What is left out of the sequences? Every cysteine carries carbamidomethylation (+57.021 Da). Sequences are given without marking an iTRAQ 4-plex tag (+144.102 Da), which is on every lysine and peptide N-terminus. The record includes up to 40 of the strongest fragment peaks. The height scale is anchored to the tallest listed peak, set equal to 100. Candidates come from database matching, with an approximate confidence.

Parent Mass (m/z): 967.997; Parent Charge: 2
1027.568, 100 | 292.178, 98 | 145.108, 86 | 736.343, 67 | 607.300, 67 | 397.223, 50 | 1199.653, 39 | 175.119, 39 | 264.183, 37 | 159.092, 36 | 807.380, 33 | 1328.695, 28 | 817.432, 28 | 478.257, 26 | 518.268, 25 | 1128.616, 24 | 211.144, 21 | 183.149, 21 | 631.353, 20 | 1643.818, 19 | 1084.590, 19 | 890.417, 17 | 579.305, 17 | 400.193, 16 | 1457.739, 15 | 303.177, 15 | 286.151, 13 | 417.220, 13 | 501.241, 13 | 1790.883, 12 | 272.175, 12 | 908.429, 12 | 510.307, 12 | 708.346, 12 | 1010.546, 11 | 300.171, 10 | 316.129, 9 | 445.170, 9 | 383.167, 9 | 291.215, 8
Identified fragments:
175.119,y1 +R
303.177,y2 +Q
417.220,y3 +N
518.268,y4 +T
631.353,y5 +I
817.432,y6 +W
1027.568,y8 +PI
1128.616,y9 +T
1199.653,y10 +A
1328.695,y11 +E
1457.739,y12 +E
1643.818,y13 +W
292.178,b1 +F
478.257,b2 +W
607.300,b3 +E
736.343,b4 +E
807.380,b5 +A
908.429,b6 +T
286.151,y2-NH3
400.193,y3-NH3
501.241,y4-NH3
1010.546,y8-NH3
890.417,b6-H2O
264.183,a1
579.305,a3
708.346,a4
183.149,internal PI-CO
211.144,internal PI
272.175,internal IW-CO
300.171,internal IW
316.129,internal WE
397.223,internal PIW
445.170,internal WEE
510.307,internal PIWI
159.092,immonium W
145.108,whole tag
Proposed peptide: FWEEATPIWITNQR (0.99)
Calculated monoisotopic mass: 1933.9808 Da | Cleavages seen: 12 of 13 | Protein: Ectonucleotide pyrophosphatase/phosphodiesterase family member 5 (Enpp5, Q9EQG7) | Location: 116-129 | Precursor neutral mass: 1933.979 Da | Order not shown by the fragments: P7-I8

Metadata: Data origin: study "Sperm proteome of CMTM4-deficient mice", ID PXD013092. The sample derives from Mus musculus. Recorded for this sample: material: sperm; itraq mix: Cmtm4 knockout and wild type. The enzyme used for digestion was trypsin. Spectra from Q Exactive.